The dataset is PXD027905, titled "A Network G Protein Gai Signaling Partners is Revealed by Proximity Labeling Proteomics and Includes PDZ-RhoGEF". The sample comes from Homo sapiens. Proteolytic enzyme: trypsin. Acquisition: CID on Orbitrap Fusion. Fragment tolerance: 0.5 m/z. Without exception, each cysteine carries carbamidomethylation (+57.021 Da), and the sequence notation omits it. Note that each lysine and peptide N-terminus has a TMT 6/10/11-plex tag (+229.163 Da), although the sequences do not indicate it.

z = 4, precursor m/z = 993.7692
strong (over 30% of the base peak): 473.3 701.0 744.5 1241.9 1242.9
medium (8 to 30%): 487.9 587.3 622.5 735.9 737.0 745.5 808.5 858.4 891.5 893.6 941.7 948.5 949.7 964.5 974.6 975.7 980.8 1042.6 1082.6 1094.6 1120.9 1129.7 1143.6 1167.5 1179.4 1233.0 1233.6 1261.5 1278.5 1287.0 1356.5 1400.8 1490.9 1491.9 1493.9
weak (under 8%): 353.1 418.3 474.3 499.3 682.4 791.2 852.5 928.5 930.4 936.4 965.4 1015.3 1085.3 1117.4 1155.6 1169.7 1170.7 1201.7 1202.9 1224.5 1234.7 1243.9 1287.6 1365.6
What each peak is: 473.3 y2 +PK, 587.3 y3 +N, 1400.8 y11, 701.0 y11^2, 744.5 y12^2 +S, 808.5 y13^2 +Q, 893.6 y15^2 +AV, 1042.6 y18^2 +GQL, 1241.9 y22^2, 1356.5 y24^2 +TQ, 418.3 b2 +ST, 891.5 b7, 1261.5 b11, 1129.7 b21^2, 1179.4 b22^2 +V, 1287.0 b24^2 +QS, 974.6 b8-H2O, 1120.9 b21-H2O^2, 964.5 b18-H2O^2 or a8, 1490.9 b13 or y27^2, 474.3 y2 M+1
Suggested sequence: STPSTSTTPTATQPTSLGQLAVQSPGQSNQTTNPK, probable
Modifications: only the fixed ones | Protein's organism: Homo sapiens